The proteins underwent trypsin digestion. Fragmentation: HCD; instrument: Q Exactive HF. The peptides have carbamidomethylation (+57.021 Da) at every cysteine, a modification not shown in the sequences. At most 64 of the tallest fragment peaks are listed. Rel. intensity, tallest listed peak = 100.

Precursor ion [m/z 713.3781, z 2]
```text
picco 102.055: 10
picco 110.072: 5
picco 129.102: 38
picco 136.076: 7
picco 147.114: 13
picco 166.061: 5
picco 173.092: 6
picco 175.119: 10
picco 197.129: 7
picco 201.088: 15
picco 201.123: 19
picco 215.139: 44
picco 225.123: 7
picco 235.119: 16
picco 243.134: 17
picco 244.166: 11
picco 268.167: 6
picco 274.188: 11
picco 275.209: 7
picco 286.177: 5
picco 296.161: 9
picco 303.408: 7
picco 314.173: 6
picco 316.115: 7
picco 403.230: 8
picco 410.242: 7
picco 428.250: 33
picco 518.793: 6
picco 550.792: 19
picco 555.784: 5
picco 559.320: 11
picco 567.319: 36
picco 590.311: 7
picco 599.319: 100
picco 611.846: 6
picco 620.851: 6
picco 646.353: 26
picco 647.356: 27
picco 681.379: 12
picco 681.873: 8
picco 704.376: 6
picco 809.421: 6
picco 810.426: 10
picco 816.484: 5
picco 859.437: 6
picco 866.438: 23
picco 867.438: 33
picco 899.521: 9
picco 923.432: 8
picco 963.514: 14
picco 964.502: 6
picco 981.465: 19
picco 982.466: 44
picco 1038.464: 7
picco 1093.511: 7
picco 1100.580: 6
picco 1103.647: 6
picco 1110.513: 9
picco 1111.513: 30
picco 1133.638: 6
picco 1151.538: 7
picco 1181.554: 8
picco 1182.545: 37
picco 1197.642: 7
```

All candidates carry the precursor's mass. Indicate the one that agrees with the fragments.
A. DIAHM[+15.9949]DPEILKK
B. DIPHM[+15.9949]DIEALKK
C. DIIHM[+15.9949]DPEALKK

B

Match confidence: 99%
Marked peaks:
ion	m/z
y10++	599.319
y1-H2O	129.102
y10-CH4SO++	567.319
y11-NH3++	647.356
a2	201.123
y9++	550.792
y8	963.514
y1	147.114
precursor-CH4SO++	681.379
immonium E	102.055
y8-CH4SO	899.521
int(IEA-H2O)	296.161
y10	1197.642
b9	1038.464
y10-H2O++	590.311
y2	275.209
b10	1151.538
y9-CH4SO++	518.793
y10-CH4SO	1133.638
y9	1100.580
int(IEA)	314.173
precursor-H2O++	704.376
immonium H	110.072
y7	816.484